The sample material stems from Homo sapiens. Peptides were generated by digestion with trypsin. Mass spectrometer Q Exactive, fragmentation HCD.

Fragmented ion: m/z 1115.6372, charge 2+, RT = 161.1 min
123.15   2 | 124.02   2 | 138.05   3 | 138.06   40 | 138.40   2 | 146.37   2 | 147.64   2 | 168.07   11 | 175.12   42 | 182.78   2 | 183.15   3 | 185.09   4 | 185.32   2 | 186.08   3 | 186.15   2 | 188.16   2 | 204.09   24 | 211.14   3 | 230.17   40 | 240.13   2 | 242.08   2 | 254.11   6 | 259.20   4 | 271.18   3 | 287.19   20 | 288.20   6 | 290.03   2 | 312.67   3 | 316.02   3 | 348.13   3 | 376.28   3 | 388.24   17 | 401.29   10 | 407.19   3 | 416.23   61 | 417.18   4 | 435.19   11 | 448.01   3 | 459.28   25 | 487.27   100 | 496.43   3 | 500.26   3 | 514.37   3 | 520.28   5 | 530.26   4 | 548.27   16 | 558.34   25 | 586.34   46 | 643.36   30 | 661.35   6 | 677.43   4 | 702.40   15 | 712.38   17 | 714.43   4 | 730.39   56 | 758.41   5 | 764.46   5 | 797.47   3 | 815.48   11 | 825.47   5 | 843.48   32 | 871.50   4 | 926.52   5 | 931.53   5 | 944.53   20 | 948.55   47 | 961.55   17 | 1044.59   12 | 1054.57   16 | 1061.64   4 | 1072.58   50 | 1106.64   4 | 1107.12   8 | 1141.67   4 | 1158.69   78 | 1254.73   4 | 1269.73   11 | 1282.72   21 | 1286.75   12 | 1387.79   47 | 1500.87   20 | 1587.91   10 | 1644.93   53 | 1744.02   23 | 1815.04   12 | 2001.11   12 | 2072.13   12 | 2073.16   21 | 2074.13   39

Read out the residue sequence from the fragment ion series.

The precursor ion (m/z 1115.6372, charge 2+) has a neutral mass of 2229.260 Da.

Here is the y series, read from the C-terminus and starting from water plus a proton (19.018):
y1 175.12: +156.10 = R
y2 288.20: +113.08 = L/I
y3 401.29: +113.09 = L/I
y4 514.37: +113.08 = L/I
y5 677.43: +163.06 = Y
y6 764.46: +87.03 = S
y8 948.55: +184.09 = a gap that could be P + S
y9 1061.64: +113.09 = L/I
y10 1158.69: +97.05 = P
y11 1286.75: +128.06 = Q
y12 1387.79: +101.04 = T
y13 1500.87: +113.08 = L/I
y14 1587.91: +87.04 = S
y15 1644.93: +57.02 = G
y17 1815.04: +170.11 = a gap that could be A + V, or G + L/I
How far from the last y ion to MH+? 415.23 = a gap that could be W, or A + D, or E + G, after taking off the terminal +229.16

Series: b; read from: N-terminus; start: a proton (1.007):
b1 287.19: +286.18 = G with the terminal +229.16
b2 416.23: +129.04 = E
b3 487.27: +71.04 = A
b4 586.34: +99.07 = V
b5 643.36: +57.02 = G
b6 730.39: +87.03 = S
b7 843.48: +113.09 = L/I
b8 944.53: +101.05 = T
b9 1072.58: +128.05 = Q
b11 1282.72: +210.14 = a gap that could be L/I + P

So far the sequence reads (tmt)-GEAVGSLTQPL[184.09 Da]SYLLLR, with masses in place of the unread parts. Read L as L or I.

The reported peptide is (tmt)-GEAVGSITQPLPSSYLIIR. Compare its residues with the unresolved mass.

The gap of 184.09 is PS, calculated 184.085.
Whole peptide: calculated 2229.257 Da, measured 2229.260.

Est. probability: 0.99
Marked peaks:
- 175.12: y1
- 183.15: int. PL-CO
- 185.09: int. PS
- 211.14: int. PL
- 230.17: cleaved tag
- 259.20: a1
- 271.18: y2-NH3
- 287.19: b1
- 288.20: y2
- 388.24: a2
- 401.29: y3
- 416.23: b2
- 435.19: int. PSSY
- 459.28: a3
- 487.27: b3
- 514.37: y4
- 548.27: int. PSSYL
- 558.34: a4
- 586.34: b4
- 643.36: b5
- 661.35: int. PSSYLI
- 677.43: y5
- 702.40: a6
- 712.38: b6-H2O
- 730.39: b6
- 764.46: y6
- 815.48: a7
- 825.47: b7-H2O
- 843.48: b7
- 926.52: b8-H2O
- 931.53: y8-NH3
- 944.53: b8
- 948.55: y8
- 1044.59: a9
- 1054.57: b9-H2O
- 1061.64: y9
- 1072.58: b9
- 1106.64: precursor-H2O²⁺
- 1107.12: precursor-NH3²⁺
- 1141.67: y10-NH3
- 1158.69: y10
- 1254.73: a11
- 1269.73: y11-NH3
- 1282.72: b11
- 1286.75: y11
- 1387.79: y12
- 1500.87: y13
- 1587.91: y14
- 1644.93: y15
- 1815.04: y17